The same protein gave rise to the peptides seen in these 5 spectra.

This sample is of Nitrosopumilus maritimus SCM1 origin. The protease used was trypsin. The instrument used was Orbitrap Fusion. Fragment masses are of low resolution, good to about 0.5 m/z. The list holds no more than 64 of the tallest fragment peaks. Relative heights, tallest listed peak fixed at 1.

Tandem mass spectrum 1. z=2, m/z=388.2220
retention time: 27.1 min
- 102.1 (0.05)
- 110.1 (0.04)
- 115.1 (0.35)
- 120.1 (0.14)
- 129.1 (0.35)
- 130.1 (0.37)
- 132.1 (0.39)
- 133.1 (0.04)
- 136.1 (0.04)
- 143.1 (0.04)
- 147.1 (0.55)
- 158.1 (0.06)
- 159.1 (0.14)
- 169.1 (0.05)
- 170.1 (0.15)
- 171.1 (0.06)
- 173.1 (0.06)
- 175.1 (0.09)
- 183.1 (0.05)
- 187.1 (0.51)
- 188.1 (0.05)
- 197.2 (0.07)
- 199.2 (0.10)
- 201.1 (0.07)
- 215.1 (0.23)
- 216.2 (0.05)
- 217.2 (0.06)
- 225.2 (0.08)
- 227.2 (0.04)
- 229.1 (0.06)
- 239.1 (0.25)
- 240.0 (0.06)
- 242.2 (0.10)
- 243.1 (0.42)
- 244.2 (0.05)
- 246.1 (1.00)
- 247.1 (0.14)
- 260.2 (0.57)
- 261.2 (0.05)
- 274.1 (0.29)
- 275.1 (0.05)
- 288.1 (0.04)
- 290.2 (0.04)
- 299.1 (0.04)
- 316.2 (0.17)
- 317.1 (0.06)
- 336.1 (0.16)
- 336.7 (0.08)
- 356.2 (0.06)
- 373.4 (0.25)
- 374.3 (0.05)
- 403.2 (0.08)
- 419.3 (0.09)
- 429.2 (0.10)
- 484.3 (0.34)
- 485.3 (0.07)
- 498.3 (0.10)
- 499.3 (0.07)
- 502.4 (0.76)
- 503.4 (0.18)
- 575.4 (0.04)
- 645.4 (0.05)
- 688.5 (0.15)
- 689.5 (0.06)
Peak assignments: 246.1 -> y_2 or a_3 | 502.4 -> y_4 | 147.1 -> y_1 | 129.1 -> y_1-H2O | 274.1 -> b_3 | 503.4 -> y_4 M+1 | 199.2 -> b_2-H2O | 356.2 -> y_3-H2O | 229.1 -> y_2-NH3 | 217.2 -> b_2 | 102.1 -> a_1
Candidates:
1) ESGKQVK (0.90)

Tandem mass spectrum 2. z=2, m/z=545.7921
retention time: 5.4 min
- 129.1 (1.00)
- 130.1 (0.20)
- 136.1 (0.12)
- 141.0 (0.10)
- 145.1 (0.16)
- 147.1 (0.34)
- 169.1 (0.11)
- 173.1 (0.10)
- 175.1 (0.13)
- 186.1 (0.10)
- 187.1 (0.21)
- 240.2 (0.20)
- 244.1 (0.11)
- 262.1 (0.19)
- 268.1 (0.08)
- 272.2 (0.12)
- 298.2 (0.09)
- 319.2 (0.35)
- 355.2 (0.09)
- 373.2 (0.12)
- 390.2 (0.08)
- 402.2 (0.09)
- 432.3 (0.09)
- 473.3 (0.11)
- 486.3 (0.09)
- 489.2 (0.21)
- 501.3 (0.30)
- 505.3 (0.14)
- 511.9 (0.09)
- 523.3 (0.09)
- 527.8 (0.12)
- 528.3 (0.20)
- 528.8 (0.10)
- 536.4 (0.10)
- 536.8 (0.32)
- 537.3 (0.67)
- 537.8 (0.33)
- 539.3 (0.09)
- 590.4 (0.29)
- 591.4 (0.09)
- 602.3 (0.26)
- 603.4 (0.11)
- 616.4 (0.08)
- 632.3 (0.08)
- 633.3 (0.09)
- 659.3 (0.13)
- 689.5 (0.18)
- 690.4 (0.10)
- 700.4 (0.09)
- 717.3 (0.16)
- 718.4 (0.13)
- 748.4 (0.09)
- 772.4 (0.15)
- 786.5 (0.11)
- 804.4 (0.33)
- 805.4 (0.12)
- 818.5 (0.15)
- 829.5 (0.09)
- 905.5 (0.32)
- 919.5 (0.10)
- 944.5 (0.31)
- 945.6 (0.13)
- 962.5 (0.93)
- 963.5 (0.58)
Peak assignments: 129.1 -> y_1-H2O | 962.5 -> y_10 | 963.5 -> y_10 M+1 | 319.2 -> y_3 | 147.1 -> y_1 | 905.5 -> y_9 | 536.8 -> parent-H2O^2 | 944.5 -> b_10 | 501.3 -> b_5 | 590.4 -> y_6 | 602.3 -> b_6 | 489.2 -> y_5 | 262.1 -> y_2 | 689.5 -> y_7 | 818.5 -> y_8 | 772.4 -> b_8 | 659.3 -> b_7 | 945.6 -> b_10 M+1 | 169.1 -> b_2-NH3 | 603.4 -> b_6 M+1 | 690.4 -> y_7 M+1 | 186.1 -> b_2 | 432.3 -> y_4 | 402.2 -> b_4 | 591.4 -> y_6 M+1 | 829.5 -> b_9
Candidates:
1) KGSEVTGIGDK (0.99)

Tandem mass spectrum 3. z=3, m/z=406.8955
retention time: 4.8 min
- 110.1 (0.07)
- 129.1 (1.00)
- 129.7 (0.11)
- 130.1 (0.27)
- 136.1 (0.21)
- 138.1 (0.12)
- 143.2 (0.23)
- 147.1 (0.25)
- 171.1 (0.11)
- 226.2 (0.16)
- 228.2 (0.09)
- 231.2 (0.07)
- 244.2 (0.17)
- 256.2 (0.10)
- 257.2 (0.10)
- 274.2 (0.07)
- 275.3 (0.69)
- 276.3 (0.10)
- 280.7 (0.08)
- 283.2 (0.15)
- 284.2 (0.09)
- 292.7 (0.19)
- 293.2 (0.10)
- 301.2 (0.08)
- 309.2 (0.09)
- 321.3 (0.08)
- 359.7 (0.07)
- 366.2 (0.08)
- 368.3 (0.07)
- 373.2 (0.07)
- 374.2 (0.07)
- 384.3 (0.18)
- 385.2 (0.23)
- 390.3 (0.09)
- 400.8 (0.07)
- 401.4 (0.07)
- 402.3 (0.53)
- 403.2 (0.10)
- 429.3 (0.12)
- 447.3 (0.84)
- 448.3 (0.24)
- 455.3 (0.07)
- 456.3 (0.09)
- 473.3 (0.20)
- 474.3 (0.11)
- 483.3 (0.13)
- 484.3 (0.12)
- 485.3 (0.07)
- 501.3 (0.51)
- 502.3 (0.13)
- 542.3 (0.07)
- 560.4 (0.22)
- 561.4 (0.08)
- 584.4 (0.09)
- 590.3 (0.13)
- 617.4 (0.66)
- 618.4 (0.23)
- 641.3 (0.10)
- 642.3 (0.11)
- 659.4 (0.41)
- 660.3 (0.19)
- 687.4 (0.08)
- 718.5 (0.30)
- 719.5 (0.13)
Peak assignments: 129.1 -> y_1-H2O | 447.3 -> y_4 | 275.3 -> y_2 | 617.4 -> y_6 | 402.3 -> b_4 | 501.3 -> b_5 | 659.4 -> b_7 | 718.5 -> y_7 | 147.1 -> y_1 | 448.3 -> y_4 M+1 | 618.4 -> y_6 M+1 | 385.2 -> b_4-NH3 | 560.4 -> y_5 | 660.3 -> b_7 M+1 | 292.7 -> b_6-H2O^2 | 384.3 -> b_4-H2O | 719.5 -> y_7 M+1 | 483.3 -> b_5-H2O | 502.3 -> b_5 M+1 | 138.1 -> y_2^2 | 429.3 -> y_4-H2O | 641.3 -> b_7-H2O | 257.2 -> y_2-H2O | 403.2 -> b_4 M+1 | 256.2 -> b_3-NH3 | 390.3 -> y_3 | 584.4 -> b_6-H2O | 309.2 -> y_6^2 | 561.4 -> y_5 M+1 | 321.3 -> b_7-H2O^2 | 280.7 -> y_5^2 | 373.2 -> y_3-NH3 | 359.7 -> y_7^2 | 542.3 -> y_5-H2O
Candidates:
1) KGSEVTGIGDKK (0.99)

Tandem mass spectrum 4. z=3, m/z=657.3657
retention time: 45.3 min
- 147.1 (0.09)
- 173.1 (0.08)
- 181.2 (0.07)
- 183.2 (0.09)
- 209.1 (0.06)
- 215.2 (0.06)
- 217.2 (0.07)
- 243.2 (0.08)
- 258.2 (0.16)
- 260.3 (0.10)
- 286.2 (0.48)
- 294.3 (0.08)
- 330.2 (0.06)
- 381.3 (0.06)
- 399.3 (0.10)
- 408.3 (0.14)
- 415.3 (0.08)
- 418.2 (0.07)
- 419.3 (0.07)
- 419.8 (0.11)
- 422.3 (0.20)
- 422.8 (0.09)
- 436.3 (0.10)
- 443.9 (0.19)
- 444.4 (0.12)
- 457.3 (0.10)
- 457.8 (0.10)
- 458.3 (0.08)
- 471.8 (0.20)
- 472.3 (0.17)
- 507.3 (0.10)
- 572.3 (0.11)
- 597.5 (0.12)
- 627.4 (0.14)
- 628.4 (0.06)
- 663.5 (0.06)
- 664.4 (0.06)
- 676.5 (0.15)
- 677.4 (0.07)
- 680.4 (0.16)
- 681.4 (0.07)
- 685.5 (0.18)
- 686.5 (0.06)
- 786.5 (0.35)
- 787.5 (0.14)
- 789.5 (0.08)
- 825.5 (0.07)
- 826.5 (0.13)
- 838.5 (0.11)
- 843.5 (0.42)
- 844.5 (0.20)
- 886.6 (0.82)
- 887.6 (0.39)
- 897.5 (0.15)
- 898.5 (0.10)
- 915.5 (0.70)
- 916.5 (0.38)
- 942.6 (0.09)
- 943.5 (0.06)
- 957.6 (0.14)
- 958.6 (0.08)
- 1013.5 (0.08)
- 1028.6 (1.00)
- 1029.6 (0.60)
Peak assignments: 1028.6 -> y_10 | 886.6 -> y_8 | 1029.6 -> y_10 M+1 | 843.5 -> b_7 | 887.6 -> y_8 M+1 | 471.8 -> b_8^2 | 422.3 -> b_7^2 | 844.5 -> b_7 M+1 | 443.9 -> y_8^2 | 680.4 -> b_6 | 676.5 -> y_6 | 957.6 -> y_9 | 408.3 -> a_4 | 826.5 -> b_7-NH3 | 260.3 -> y_2 | 507.3 -> b_9^2 | 436.3 -> b_4 | 942.6 -> b_8 | 147.1 -> y_1 | 243.2 -> y_2-NH3 | 958.6 -> y_9 M+1 | 789.5 -> y_7 | 1013.5 -> b_9 | 825.5 -> b_7-H2O | 418.2 -> b_4-H2O | 681.4 -> b_6 M+1 | 677.4 -> y_6 M+1 | 943.5 -> b_8 M+1 | 663.5 -> b_6-NH3
Candidates:
1) QHGIPFYVAAPLSTIDLK (0.99)

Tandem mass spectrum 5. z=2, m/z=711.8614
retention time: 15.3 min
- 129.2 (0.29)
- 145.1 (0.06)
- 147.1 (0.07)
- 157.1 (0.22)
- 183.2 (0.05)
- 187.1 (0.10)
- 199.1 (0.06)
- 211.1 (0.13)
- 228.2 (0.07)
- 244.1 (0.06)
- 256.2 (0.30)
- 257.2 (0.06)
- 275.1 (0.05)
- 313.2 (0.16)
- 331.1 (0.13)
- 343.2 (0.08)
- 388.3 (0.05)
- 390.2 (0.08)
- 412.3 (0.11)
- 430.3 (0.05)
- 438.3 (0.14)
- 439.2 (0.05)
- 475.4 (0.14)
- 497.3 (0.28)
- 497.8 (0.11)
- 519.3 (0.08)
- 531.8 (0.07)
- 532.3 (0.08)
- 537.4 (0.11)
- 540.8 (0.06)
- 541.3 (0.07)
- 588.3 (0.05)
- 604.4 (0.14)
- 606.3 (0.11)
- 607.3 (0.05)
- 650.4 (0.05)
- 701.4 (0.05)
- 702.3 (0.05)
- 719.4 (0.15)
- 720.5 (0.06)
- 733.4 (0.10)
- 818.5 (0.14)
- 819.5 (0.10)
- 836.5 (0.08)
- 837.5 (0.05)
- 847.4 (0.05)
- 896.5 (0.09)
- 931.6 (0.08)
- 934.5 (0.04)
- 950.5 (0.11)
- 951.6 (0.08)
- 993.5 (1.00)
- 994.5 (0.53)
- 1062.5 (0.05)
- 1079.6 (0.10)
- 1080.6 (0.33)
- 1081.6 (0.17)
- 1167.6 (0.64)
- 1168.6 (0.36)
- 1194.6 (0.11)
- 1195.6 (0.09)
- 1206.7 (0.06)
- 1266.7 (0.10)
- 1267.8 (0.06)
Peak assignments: 993.5 -> y_8 | 1167.6 -> y_10 | 994.5 -> y_8 M+1 | 1168.6 -> y_10 M+1 | 1080.6 -> y_9 | 256.2 -> b_3 | 129.2 -> a_2 or y_1-H2O | 497.3 -> y_8^2 | 157.1 -> b_2 | 1081.6 -> y_9 M+1 | 475.4 -> y_4 | 604.4 -> y_5 | 412.3 -> b_5-H2O | 733.4 -> y_6 | 1266.7 -> y_11 | 896.5 -> y_7 | 343.2 -> b_4 | 531.8 -> y_9-H2O^2 | 228.2 -> a_3 | 147.1 -> y_1 | 1267.8 -> y_11 M+1 | 540.8 -> y_9^2 | 1062.5 -> y_9-H2O | 430.3 -> b_5 | 388.3 -> y_3 | 275.1 -> y_2
Candidates:
1) GVVSSPYEESIQK (0.99)

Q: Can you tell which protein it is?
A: Putative methylthioribose-1-phosphate isomerase (Nmar_0169, A9A1U4).

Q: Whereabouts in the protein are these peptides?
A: ESGKQVK (177-183), QHGIPFYVAAPLSTIDLK (258-275), KGSEVTGIGDK (287-297), KGSEVTGIGDKK (287-298), GVVSSPYEESIQK (327-339).

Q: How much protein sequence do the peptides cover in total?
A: Out of 345 residues, 50; that is 14%.